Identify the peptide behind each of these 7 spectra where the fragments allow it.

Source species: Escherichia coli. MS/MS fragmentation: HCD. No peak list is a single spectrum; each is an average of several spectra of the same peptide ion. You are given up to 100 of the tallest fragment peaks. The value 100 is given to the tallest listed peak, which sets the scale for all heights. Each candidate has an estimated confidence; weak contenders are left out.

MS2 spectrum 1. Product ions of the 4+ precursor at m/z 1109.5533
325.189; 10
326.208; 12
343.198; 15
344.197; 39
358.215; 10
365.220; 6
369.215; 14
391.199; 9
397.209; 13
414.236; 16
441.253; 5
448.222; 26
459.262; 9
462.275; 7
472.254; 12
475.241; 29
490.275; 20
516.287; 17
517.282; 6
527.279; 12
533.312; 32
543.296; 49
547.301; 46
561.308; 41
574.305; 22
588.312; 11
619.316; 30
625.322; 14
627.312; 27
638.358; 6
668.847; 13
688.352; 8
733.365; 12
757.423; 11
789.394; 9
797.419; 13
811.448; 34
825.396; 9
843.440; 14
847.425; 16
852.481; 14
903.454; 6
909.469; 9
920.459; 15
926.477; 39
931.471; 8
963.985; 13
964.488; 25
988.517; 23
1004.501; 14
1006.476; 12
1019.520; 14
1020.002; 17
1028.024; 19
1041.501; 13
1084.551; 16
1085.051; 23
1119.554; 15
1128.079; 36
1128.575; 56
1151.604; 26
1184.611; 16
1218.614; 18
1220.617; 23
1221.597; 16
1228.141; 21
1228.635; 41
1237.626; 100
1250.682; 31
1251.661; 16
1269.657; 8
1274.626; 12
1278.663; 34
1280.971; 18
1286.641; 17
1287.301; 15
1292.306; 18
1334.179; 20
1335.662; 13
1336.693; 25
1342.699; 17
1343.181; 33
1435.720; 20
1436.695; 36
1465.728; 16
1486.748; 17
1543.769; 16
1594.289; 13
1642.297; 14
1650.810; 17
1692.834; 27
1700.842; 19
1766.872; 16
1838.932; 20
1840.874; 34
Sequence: AFATGLPVFMVNTN(+0.98)TWQTSLSLQSFNLEVPVDDHERIEK
P(correct): 0.80
Close rivals: AFATGLPVFMVN(+0.98)TNTWQTSLSLQSFNLEVPVDDHERIEK (confidence 0.20)
Too few site-determining ions to place the modification firmly.
Taxon: Escherichia coli
Ion assignments for the first candidate: 1237.626 -> y10 | 1128.575 -> y19^2 isotope | 543.296 -> b6-H2O | 561.308 -> b6 | 1228.635 -> y21^2 isotope | 344.197 -> internal PVF | 926.477 -> y7 | 1128.079 -> y19^2 | 1278.663 -> y22^2 | 811.448 -> y6 | 1343.181 -> y23^2 isotope | 533.312 -> a6 | 619.316 -> y10^2 | 475.241 -> internal PVFM | 1692.834 -> y14 | 448.222 -> b5 | 964.488 -> y16^2 isotope | 1336.693 -> y11 | 1085.051 -> y18^2 isotope | 1220.617 -> y10-NH3 | 574.305 -> internal PVFMV | 1228.141 -> y21^2 | 1435.720 -> y24^2 | 1334.179 -> y23-NH3^2 | 1700.842 -> y29^2 | 1028.024 -> y17^2 | 1292.306 -> y33^3 | 1342.699 -> y23^2 | 1465.728 -> y12 | 1543.769 -> y26^2 | 1184.611 -> y20^2 | 1084.551 -> y18^2 | 920.459 -> y15^2 | 343.198 -> internal ATGL | 1119.554 -> y19-NH3^2 | 369.215 -> internal TGLP | 1642.297 -> y28-H2O^2 | 1019.520 -> y17-NH3^2 | 963.985 -> y16^2 | 1594.289 -> y27^2 | 668.847 -> y11^2 | 1041.501 -> y8 | 733.365 -> y12^2 | 757.423 -> b8 | 909.469 -> y7-NH3 | 391.199 -> b4 | 688.352 -> internal PVFMVN | 1269.657 -> y22-H2O^2

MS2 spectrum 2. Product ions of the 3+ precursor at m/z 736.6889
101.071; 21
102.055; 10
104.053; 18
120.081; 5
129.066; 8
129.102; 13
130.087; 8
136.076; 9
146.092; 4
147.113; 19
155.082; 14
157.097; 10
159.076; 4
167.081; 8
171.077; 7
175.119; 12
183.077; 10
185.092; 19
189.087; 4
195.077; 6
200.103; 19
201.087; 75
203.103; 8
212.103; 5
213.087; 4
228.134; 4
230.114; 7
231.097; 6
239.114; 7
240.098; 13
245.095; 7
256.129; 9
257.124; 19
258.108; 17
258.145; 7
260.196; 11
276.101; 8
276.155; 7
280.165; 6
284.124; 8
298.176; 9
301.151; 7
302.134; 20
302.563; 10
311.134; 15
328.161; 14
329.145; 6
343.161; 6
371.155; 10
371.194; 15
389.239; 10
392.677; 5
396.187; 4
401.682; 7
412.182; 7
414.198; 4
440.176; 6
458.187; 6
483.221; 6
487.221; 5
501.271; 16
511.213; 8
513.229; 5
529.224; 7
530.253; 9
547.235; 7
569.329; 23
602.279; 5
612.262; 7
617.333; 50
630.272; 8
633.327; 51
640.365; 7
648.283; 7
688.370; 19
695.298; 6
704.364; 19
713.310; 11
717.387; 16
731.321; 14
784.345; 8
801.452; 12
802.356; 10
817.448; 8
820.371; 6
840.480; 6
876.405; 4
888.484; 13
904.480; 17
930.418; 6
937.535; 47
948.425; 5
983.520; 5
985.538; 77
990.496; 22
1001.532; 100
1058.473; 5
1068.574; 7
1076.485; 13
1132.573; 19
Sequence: AETSSATTAQQMPSLAPM(+15.99)LEK
P(correct): 0.95
Elemental formula: C91H154N24O35S2
Taxon: Escherichia coli
Ion assignments: 1001.532 -> y9 | 201.087 -> b2 | 633.327 -> y5 | 937.535 -> y9-CH4SO | 569.329 -> y5-CH4SO | 101.071 -> imm. Q | 302.134 -> b3 | 1132.573 -> y10 | 147.113 -> y1 | 704.364 -> y6 | 104.053 -> imm. M | 904.480 -> y8 | 501.271 -> y9^2 | 731.321 -> b8-H2O | 328.161 -> internal AQQ | 129.102 -> y1-H2O | 1076.485 -> b11 | 183.077 -> b2-H2O | 389.239 -> y3 | 102.055 -> imm. E | 371.155 -> b4-H2O | 802.356 -> b9-H2O | 298.176 -> internal PSL | 630.272 -> b7-H2O | 284.124 -> b3-H2O | 130.087 -> y1-NH3 | 817.448 -> y7 | 529.224 -> b6-H2O | 276.155 -> y2 | 301.151 -> internal TAQ | 648.283 -> b7 | 1068.574 -> y10-CH4SO | 547.235 -> b6 | 258.145 -> y2-H2O | 640.365 -> y6-CH4SO | 820.371 -> b9 | 280.165 -> internal PSL-H2O | 930.418 -> b10-H2O | 458.187 -> b5-H2O | 840.480 -> y8-CH4SO | 1058.473 -> b11-H2O | 487.221 -> internal PM(+15.99)LE | 948.425 -> b10 | 983.520 -> y9-H2O

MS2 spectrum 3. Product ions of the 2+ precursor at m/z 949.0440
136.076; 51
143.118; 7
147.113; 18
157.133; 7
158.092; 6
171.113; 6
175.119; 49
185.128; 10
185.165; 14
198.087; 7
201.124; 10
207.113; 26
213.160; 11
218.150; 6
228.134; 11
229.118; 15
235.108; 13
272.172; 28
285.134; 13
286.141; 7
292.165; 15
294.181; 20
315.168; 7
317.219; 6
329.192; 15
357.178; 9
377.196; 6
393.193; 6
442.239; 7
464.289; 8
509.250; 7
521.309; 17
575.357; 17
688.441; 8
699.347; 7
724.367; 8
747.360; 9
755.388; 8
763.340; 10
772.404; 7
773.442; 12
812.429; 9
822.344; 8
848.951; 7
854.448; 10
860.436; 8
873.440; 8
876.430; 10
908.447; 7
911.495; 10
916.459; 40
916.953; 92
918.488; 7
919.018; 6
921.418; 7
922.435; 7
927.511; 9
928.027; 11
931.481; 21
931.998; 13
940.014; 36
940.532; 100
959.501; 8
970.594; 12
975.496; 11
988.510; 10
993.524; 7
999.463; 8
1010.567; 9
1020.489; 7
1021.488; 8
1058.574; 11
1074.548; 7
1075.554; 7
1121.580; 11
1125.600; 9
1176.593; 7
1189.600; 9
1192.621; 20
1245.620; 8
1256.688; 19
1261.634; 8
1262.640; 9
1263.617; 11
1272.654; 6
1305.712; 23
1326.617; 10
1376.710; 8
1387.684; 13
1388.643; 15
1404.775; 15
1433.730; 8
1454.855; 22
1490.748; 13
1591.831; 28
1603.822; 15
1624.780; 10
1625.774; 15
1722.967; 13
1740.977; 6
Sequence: ALYKVLAQRVFVYGNR
P(correct): 0.99
Elemental formula: C89H141N25O21
Taxon: Escherichia coli
Ion assignments: 940.532 -> p-NH3^2 | 136.076 -> imm. Y | 175.119 -> y1 | 1305.712 -> y11-NH3 | 1192.621 -> y10-NH3 | 575.357 -> b5 | 1404.775 -> y12-NH3 | 1722.967 -> b15 | 1121.580 -> y9-NH3 | 854.448 -> y7 | 185.128 -> b2 | 1010.567 -> y8 | 755.388 -> y6 | 688.441 -> b6 | 509.250 -> y4 | 993.524 -> y8-NH3 | 157.133 -> a2 | 158.092 -> y1-NH3

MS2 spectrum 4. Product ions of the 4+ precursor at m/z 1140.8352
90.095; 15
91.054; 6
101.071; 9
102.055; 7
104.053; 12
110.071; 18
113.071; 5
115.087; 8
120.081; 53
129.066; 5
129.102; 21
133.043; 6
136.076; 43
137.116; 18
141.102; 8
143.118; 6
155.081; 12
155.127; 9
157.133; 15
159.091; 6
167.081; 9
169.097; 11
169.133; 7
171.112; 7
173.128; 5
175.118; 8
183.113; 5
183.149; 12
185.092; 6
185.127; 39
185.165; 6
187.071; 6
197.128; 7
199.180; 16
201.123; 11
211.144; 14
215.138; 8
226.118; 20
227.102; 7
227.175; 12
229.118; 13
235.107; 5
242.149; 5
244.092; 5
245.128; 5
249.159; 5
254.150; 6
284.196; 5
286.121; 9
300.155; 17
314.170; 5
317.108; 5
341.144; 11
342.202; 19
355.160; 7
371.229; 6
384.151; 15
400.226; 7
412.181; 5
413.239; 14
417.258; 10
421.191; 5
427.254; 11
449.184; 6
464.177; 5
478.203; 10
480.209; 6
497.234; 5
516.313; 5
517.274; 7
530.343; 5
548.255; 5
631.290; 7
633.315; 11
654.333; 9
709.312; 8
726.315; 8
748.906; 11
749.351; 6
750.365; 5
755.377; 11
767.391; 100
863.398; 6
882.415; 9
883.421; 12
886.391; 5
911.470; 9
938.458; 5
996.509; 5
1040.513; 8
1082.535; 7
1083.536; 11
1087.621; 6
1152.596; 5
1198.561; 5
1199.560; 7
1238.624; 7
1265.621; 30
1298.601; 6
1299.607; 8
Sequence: AIFPNPN(+0.98)GDLLPGMYVTALVDEGSRQNVLLVPQEGVTHNAQGK
P(correct): 0.45
Close rivals: AIFPN(+0.98)PNGDLLPGMYVTALVDEGSRQNVLLVPQEGVTHNAQGK (confidence 0.10); AIFPNPNGDLLPGMYVTALVDEGSRQN(+0.98)VLLVPQEGVTHNAQGK (confidence 0.05)
Too few site-determining ions to place the modification firmly.
Ion assignments for the first candidate: 120.081 -> imm. F | 136.076 -> imm. Y | 185.127 -> b2 | 1265.621 -> y12 | 129.102 -> y1-H2O | 342.202 -> internal DLL | 110.071 -> imm. H | 384.151 -> internal NPN(+0.98)G | 157.133 -> a2 | 104.053 -> imm. M | 633.315 -> y12^2 | 755.377 -> b7 | 286.121 -> internal PGM | 101.071 -> imm. Q | 654.333 -> y6 | 911.470 -> y9 | 1040.513 -> b10 | 517.274 -> y5 | 355.160 -> internal PQE | 102.055 -> imm. E | 1238.624 -> y23^2 | 449.184 -> internal PGMY | 412.181 -> internal PQEG | 548.255 -> internal PGMYV | 284.196 -> internal ALV

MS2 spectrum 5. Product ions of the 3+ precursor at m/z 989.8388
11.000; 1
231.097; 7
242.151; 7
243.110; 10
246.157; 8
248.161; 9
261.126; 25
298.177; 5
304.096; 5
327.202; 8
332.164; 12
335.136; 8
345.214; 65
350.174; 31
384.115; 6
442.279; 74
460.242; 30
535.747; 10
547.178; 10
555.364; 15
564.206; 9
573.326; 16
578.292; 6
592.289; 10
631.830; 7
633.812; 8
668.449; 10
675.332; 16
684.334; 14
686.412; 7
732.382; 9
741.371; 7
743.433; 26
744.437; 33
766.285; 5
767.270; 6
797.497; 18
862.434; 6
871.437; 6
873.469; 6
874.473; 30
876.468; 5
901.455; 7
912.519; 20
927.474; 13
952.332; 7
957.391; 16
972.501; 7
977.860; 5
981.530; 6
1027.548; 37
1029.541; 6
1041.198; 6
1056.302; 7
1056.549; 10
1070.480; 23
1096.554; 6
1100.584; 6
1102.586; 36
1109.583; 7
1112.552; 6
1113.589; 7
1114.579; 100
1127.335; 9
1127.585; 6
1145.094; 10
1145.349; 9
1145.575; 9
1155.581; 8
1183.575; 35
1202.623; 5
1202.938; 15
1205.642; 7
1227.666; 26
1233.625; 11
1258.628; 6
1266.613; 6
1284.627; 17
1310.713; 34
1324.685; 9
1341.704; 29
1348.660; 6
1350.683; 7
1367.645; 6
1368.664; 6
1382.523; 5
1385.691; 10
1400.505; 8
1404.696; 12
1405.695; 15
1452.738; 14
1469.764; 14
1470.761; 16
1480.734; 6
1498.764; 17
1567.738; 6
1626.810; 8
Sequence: AGNDAN(+0.98)RQELLTTLQNLSN(+0.98)DELLPVAR
P(correct): 0.80
Close rivals: AGN(+0.98)DANRQELLTTLQNLSN(+0.98)DELLPVAR (confidence 0.20)
Too few site-determining ions to place the modification firmly.
Taxon: Escherichia coli
Ion assignments for the first candidate: 1114.579 -> y10 | 442.279 -> y4 | 1027.548 -> y9 | 1183.575 -> b11 | 1341.704 -> y12 | 1227.666 -> y11 | 1070.480 -> b10 | 912.519 -> y8 | 797.497 -> y7 | 1498.764 -> b14 | 1284.627 -> b12 | 1470.761 -> a14 | 555.364 -> y5 | 684.334 -> b13-H2O^2 | 1452.738 -> y13-NH3 | 1469.764 -> y13 | 927.474 -> b17^2 | 668.449 -> y6 | 535.747 -> b10^2 | 592.289 -> b11^2 | 243.110 -> b3 | 1324.685 -> y12-NH3 | 246.157 -> y2 | 1626.810 -> b15 | 1155.581 -> a11 | 633.812 -> b12-H2O^2 | 741.371 -> b14-NH3^2 | 242.151 -> internal LQ | 1266.613 -> b12-H2O | 1096.554 -> y10-H2O | 1368.664 -> b13-H2O isotope | 1367.645 -> b13-H2O | 1480.734 -> b14-H2O

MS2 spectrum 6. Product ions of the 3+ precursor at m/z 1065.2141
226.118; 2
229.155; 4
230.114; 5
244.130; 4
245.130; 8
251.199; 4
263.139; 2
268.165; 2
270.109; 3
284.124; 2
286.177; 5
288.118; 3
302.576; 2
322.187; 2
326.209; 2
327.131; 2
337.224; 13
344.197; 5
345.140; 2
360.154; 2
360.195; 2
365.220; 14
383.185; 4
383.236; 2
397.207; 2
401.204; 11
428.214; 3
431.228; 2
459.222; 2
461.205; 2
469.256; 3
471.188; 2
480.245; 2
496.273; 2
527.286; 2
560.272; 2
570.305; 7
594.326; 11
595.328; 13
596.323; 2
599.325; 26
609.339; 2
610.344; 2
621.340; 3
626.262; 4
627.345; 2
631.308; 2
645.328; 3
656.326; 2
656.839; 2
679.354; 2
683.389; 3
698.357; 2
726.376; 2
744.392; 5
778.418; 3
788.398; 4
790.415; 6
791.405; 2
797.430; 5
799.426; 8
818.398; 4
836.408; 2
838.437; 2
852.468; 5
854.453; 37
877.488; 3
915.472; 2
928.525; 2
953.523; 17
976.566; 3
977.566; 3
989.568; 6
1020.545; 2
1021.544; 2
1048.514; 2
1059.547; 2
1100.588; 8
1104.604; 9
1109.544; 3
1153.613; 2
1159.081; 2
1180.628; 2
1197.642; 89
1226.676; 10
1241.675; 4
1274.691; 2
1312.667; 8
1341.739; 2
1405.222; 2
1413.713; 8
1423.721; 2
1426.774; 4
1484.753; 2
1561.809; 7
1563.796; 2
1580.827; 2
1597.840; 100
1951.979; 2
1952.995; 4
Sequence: ALTVSETTFGRDFN(+0.98)EALVHQVVVAYAAGAR
P(correct): 0.90
Elemental formula: C142H221N39O45
Taxon: Escherichia coli
Ion assignments: 1104.604 -> y11 | 1561.809 -> y29^2 | 286.177 -> b3 | 1952.995 -> b18 | 1241.675 -> y12 | 1109.544 -> b20^2 | 877.488 -> y9 | 977.566 -> y10 isotope | 976.566 -> y10 | 621.340 -> y12^2 | 428.214 -> y5-NH3 | 778.418 -> y8 | 631.308 -> b12-NH3^2 | 1059.547 -> p-NH3^3 | 268.165 -> b3-H2O | 679.354 -> y7 | 1405.222 -> y26^2 | 1159.081 -> b21^2

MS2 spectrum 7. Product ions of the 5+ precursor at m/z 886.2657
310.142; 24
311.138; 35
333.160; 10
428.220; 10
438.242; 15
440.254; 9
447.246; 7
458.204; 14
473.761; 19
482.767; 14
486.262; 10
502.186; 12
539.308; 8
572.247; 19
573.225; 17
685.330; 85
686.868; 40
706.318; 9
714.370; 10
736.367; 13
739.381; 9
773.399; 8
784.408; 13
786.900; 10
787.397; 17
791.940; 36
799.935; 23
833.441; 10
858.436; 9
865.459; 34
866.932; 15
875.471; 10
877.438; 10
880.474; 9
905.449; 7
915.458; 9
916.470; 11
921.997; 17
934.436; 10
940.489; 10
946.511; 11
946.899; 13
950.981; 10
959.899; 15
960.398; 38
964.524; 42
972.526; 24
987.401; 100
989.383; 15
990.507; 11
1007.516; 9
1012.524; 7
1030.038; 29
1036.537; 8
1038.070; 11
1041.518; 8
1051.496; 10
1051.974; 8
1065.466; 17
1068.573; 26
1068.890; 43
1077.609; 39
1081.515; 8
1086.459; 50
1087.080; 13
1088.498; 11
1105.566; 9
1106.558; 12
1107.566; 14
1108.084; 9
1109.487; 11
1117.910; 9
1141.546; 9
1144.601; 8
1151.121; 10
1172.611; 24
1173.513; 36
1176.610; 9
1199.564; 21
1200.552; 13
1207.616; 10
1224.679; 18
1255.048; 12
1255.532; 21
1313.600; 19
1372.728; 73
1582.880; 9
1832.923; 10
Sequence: AIAHLGGTATAIFPAGGATGEHLVSLLADENVPVATVEAKDWTR
P(correct): 0.90
Elemental formula: C197H312N54O62
Ion assignments: 1372.728 -> y12 | 964.524 -> b11 | 686.868 -> y12^2 | 1077.609 -> b12 | 473.761 -> b11-H2O^2 | 1224.679 -> b13 | 438.242 -> b10-H2O^2 | 1107.566 -> y9 2nd isotope | 482.767 -> b11^2 | 784.408 -> y14-H2O^2 | 1106.558 -> y9 isotope | 946.511 -> b11-H2O | 950.981 -> y17^2 | 1151.121 -> b25^2 | 875.471 -> b10-H2O | 915.458 -> y16^2 | 1176.610 -> y10 | 1105.566 -> y9 | 1007.516 -> y18^2 | 539.308 -> b12^2 | 1012.524 -> y29^3 | 447.246 -> b10^2 | 905.449 -> y7